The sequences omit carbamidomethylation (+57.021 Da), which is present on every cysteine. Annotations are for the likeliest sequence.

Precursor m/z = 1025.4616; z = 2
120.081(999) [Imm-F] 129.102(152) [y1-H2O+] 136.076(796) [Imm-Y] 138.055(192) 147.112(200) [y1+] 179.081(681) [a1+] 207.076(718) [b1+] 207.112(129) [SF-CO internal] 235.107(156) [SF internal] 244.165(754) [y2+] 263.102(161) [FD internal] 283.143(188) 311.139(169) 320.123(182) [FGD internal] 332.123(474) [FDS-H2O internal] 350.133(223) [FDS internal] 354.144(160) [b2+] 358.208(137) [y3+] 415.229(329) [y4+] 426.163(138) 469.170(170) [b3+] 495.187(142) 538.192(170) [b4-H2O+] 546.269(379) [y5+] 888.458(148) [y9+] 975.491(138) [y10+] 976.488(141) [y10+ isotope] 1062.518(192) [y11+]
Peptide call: (+43.01)-YFDSFGDLSSASAIMGNPK
Estimated confidence: 0.80
Next best: something else - 0.20
Observed mass: 2048.909 Da

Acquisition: The sample under study is from Rattus norvegicus. Sample conditions: method: nanoLC-MS/MS, data-dependent acquisition, label-free. Protein cleavage by trypsin.